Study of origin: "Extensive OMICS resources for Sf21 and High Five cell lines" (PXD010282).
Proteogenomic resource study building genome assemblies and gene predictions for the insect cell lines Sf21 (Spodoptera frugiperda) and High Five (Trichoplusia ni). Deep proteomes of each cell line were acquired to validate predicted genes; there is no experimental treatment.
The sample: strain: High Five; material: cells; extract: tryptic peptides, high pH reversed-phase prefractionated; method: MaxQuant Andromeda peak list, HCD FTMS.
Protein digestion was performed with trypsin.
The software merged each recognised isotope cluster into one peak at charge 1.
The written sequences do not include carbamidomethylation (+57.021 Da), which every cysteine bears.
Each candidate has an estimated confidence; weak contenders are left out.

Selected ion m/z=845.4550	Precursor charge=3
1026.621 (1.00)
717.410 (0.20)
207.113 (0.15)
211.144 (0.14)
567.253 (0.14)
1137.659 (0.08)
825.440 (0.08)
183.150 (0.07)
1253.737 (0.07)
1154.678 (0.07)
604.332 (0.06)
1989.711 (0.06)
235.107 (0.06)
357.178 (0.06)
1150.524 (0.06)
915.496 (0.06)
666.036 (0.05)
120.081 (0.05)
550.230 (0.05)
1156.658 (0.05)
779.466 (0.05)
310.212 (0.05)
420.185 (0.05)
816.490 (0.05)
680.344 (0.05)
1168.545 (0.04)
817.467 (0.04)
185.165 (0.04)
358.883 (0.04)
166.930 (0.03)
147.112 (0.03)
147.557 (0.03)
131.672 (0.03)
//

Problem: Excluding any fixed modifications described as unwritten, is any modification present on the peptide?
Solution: No, nothing to report.

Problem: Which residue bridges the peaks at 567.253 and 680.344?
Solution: The spacing comes out at 113.091. That corresponds to leucine or isoleucine (L/I), residue mass 113.084.

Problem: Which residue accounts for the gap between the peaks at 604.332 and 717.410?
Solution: Spacing 113.078 -> leucine or isoleucine (L/I), residue mass 113.084.

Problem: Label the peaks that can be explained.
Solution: {"147.112": "y1", "604.332": "y5", "717.410": "y6", "816.490": "y7", "1026.621": "y9", "1154.678": "y10", "1253.737": "y11", "235.107": "b2", "420.185": "b4", "567.253": "b5", "680.344": "b6", "1168.545": "b11", "1137.659": "y10-NH3", "550.230": "b5-NH3", "1150.524": "b11-H2O", "207.113": "a2", "183.150": "int. PL-CO", "211.144": "int. PL", "310.212": "int. PLV", "357.178": "int. INE", "120.081": "immonium F"}

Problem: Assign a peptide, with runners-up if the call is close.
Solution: SFANFIDTNGTIVQPLVINEITK - 0.99

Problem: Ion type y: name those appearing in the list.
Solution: y1, y5, y6, y7, y9, y10 and y11.